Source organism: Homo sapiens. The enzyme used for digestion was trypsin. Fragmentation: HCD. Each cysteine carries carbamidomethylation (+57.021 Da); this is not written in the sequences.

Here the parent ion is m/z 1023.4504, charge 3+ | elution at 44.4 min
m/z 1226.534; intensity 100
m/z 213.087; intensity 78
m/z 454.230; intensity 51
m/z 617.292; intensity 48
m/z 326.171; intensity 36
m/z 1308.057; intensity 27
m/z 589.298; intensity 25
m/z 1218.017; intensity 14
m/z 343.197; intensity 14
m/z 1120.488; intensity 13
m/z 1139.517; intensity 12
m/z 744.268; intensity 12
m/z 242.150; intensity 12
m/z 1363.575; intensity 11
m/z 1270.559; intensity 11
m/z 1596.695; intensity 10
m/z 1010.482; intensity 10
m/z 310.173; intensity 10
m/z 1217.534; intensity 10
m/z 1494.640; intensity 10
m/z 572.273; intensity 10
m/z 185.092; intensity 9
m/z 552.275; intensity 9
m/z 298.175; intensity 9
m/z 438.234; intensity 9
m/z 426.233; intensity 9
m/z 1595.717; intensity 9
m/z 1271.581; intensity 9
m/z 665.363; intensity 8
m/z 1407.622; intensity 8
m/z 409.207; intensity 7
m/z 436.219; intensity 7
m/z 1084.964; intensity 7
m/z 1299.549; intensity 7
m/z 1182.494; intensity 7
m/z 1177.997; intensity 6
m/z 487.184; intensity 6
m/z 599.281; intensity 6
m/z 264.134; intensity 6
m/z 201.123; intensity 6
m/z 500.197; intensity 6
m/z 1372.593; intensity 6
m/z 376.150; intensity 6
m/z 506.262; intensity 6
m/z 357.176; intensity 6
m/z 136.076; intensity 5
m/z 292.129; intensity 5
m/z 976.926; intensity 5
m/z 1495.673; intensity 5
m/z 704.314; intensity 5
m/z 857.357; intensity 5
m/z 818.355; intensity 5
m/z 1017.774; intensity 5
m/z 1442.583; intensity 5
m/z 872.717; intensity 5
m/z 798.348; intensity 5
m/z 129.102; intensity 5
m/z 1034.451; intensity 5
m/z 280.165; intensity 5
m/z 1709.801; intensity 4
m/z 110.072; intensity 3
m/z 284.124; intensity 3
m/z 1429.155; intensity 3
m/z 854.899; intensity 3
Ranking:
#1 PDIQYPDATDEDITSHMESEELNGAYK, secure
Molecular formula: C130H194N32O52S; Calculated monoisotopic mass: 3067.3241 Da; Error: +1.7 ppm; Organism: Homo sapiens; Observed mass: 3067.329 Da
Fragment ions: 110.072 immonium H, 129.102 y1-H2O, 136.076 immonium Y, 185.092 a2, 213.087 b2, 242.150 int. IQ, 264.134 int. QY-CO, 284.124 int. PDA, 292.129 int. QY, 298.175 a3, 310.173 y2, 326.171 b3, 357.176 int. DIQ, 376.150 int. YPD, 426.233 a4, 436.219 b4-H2O, 438.234 y4, 454.230 b4, 500.197 int. PDATD, 552.275 y5, 589.298 a5, 599.281 b5-H2O, 617.292 b5, 665.363 y6, 704.314 y12 2+, 798.348 y14 2+, 854.899 y15 2+, 976.926 y17 2+, 1010.482 y9, 1017.774 precursor-NH3 3+, 1034.451 y18 2+, 1084.964 y19 2+, 1120.488 y20 2+, 1139.517 y10, 1177.997 y21 2+, 1217.534 y22-H2O 2+, 1218.017 y22-NH3 2+, 1226.534 y22 2+, 1270.559 y11, 1299.549 y23-NH3 2+, 1308.057 y23 2+, 1363.575 y24-NH3 2+, 1407.622 y12, 1494.640 y13, 1595.717 y14